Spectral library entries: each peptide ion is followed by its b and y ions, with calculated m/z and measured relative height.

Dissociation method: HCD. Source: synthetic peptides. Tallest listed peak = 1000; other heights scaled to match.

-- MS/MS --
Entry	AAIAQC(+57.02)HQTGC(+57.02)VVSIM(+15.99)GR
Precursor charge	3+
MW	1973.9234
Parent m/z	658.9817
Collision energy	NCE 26
"MZ","I","Annotation"
"143.081","100","b2"
"232.140","50","y2"
"256.166","290","b3"
"290.150","30","y5(2+)"
"327.203","110","b4"
"339.684","100","y6(2+)"
"379.176","100","y3"
"389.218","10","y7(2+)"
"455.261","30","b5"
"469.233","20","y8(2+)"
"491.232","60","b9(2+)"
"492.260","170","y4"
"497.744","10","y9(2+)"
"519.743","60","b10(2+)"
"579.292","910","y5"
"599.758","340","b11(2+)"
"612.297","30","y11(2+)"
"649.292","130","b12(2+)"
"678.360","810","y6"
"680.827","90","y12(2+)"
"698.827","50","b13(2+)"
"742.343","20","b14(2+)"
"752.351","30","b7"
"760.842","250","y13(2+)"
"777.429","260","y7"
"824.871","260","y14(2+)"
"860.390","1000","y15(2+)"
"880.409","40","b8"
"916.932","360","y16(2+)"
"937.459","90","y8"
"952.450","30","y17(2+)"
"981.457","60","b9"
"994.481","100","y9"
"1038.479","60","b10"
"1095.529","40","y10"
"1198.509","90","b11"
"1223.587","10","y11"
"1297.578","60","b12"

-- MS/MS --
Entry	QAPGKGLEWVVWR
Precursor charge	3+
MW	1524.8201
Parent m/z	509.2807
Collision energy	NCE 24
"MZ","I","Annotation"
"175.119","37","y1"
"200.103","130","b2"
"230.637","37","y3(2+)"
"280.171","19","y4(2+)"
"361.198","111","y2"
"373.211","56","y5(2+)"
"460.267","352","y3"
"559.335","222","y4"
"583.322","37","b11(2+)"
"586.832","19","y9(2+)"
"615.343","74","y10(2+)"
"663.870","1000","y11(2+)"
"699.388","56","y12(2+)"
"745.414","148","y5"
"874.457","37","y6"
"1044.562","19","y8"

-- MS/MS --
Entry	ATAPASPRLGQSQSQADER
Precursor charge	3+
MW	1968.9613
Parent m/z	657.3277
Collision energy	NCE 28
"MZ","I","Annotation"
"173.092","53","b2"
"175.119","11","y1"
"304.162","137","y2"
"490.226","21","y4"
"618.284","21","y5"
"705.316","53","y6"
"736.366","158","y13(2+)"
"779.882","210","y14(2+)"
"815.401","263","y15(2+)"
"863.927","1000","y16(2+)"
"899.446","221","y17(2+)"
"920.407","11","y8"
"949.969","11","y18(2+)"

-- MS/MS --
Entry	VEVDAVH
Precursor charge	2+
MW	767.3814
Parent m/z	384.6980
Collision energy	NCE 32
"MZ","I","Annotation"
"156.077","1000","y1"
"229.118","230","b2"
"255.145","160","y2"
"326.182","80","y3"
"441.209","130","y4"
"514.251","20","b5"
"540.278","160","y5"
"669.320","80","y6"

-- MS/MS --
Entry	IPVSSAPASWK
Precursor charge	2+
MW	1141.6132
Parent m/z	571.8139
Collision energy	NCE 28
"MZ","I","Annotation"
"147.113","30","y1"
"211.144","140","b2"
"310.213","60","b3"
"333.192","20","y2"
"397.245","20","b4"
"420.224","20","y3"
"515.272","1000","y10(2+)"
"555.314","10","b6"
"588.314","120","y5"
"659.351","40","y6"
"746.383","90","y7"
"833.415","570","y8"
"932.484","290","y9"
"1029.536","110","y10"

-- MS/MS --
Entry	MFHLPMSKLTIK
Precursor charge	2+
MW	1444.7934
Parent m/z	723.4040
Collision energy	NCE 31
"MZ","I","Annotation"
"147.113","100","y1"
"260.197","40","y2"
"279.116","10","b2"
"361.245","40","y3"
"416.175","980","b3"
"474.329","40","y4"
"515.820","20","y9(2+)"
"529.259","260","b4"
"584.350","180","y10(2+)"
"593.809","40","b10(2+)"
"602.424","20","y5"
"650.351","10","b11(2+)"
"657.884","50","y11(2+)"
"689.456","30","y6"
"820.496","20","y7"
"917.549","1000","y8"
"972.479","10","b8"
"1030.633","190","y9"
"1167.692","40","y10"
"1186.611","20","b10"
"1299.695","10","b11"

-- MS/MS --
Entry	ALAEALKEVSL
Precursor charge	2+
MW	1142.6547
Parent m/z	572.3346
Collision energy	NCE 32
"MZ","I","Annotation"
"132.102","330","y1"
"185.128","1000","b2"
"219.134","710","y2"
"256.166","320","b3"
"318.202","20","y3"
"385.208","280","b4"
"413.737","30","b8(2+)"
"447.245","20","y4"
"456.245","150","b5"
"480.274","20","y9(2+)"
"569.329","100","b6"
"575.340","260","y5"
"688.424","170","y6"
"697.424","30","b7"
"759.461","250","y7"
"826.467","220","b8"
"888.504","140","y8"
"925.535","160","b9"
"959.541","270","y9"
"1012.567","50","b10"

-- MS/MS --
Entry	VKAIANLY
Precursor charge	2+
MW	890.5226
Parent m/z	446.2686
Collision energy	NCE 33
"MZ","I","Annotation"
"182.081","1000","y1"
"228.171","160","b2"
"295.165","190","y2"
"299.208","90","b3"
"412.292","40","b4"
"483.329","80","b5"
"597.372","350","b6"
"710.456","110","b7"
"792.461","30","y7"

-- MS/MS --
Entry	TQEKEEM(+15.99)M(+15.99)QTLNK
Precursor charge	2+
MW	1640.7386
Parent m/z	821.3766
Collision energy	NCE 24
"MZ","I","Annotation"
"147.113","286","y1"
"230.114","714","b2"
"261.156","1000","y2"
"359.156","428","b3"
"374.240","428","y3"
"475.287","286","y4"
"616.294","286","b5"
"634.760","286","b10(2+)"
"642.302","428","y10(2+)"
"706.823","857","y11(2+)"
"745.336","428","b6"
"748.324","286","b12(2+)"
"770.853","143","y12(2+)"
"897.417","286","y7"
"1026.459","286","y8"
"1155.502","571","y9"
"1268.513","286","b10"
"1283.597","286","y10"
"1381.597","571","b11"
"1412.640","428","y11"

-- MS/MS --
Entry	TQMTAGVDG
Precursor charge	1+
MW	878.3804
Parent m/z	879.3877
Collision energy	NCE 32
"MZ","I","Annotation"
"191.066","70","y2"
"230.114","1000","b2"
"361.154","360","b3"
"418.193","60","y5"
"462.202","120","b4"
"519.241","70","y6"
"533.239","70","b5"
"590.260","100","b6"

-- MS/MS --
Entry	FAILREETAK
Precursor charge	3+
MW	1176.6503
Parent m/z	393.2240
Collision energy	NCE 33
"MZ","I","Annotation"
"147.113","1000","y1"
"218.150","330","y2"
"219.113","270","b2"
"301.195","10","b5(2+)"
"319.198","200","y3"
"332.197","10","b3"
"367.196","40","y6(2+)"
"423.738","340","y7(2+)"
"430.237","40","b7(2+)"
"448.240","40","y4"
"480.280","720","y8(2+)"
"515.798","820","y9(2+)"
"577.283","50","y5"
"733.384","80","y6"
"846.468","250","y7"
"859.467","20","b7"
"959.552","20","y8"

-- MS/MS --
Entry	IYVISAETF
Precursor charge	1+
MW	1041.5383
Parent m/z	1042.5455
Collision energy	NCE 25
"MZ","I","Annotation"
"166.086","10","y1"
"267.134","80","y2"
"277.155","350","b2"
"376.223","1000","b3"
"396.177","40","y3"
"467.214","20","y4"
"489.307","230","b4"
"554.246","120","y5"
"576.339","140","b5"
"647.376","230","b6"
"667.330","190","y6"
"766.398","60","y7"
"776.419","340","b7"
"877.467","200","b8"

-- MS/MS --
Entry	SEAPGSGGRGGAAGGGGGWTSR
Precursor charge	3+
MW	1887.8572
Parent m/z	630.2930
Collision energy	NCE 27
"MZ","I","Annotation"
"217.082","290","b2"
"288.119","118","b3"
"363.199","11","y3"
"606.299","22","y5"
"652.316","22","y15(2+)"
"663.321","22","y6"
"680.827","75","y16(2+)"
"720.342","22","y7"
"724.343","86","y17(2+)"
"752.854","301","y18(2+)"
"777.364","22","y8"
"801.380","1000","y19(2+)"
"834.385","43","y9"
"836.899","226","y20(2+)"

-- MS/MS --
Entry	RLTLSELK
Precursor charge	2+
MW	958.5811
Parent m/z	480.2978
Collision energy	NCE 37
"MZ","I","Annotation"
"147.113","380","y1"
"260.197","220","y2"
"371.240","60","b3"
"476.271","20","y4"
"484.324","110","b4"
"571.356","200","b5"
"700.399","1000","b6"
"813.483","110","b7"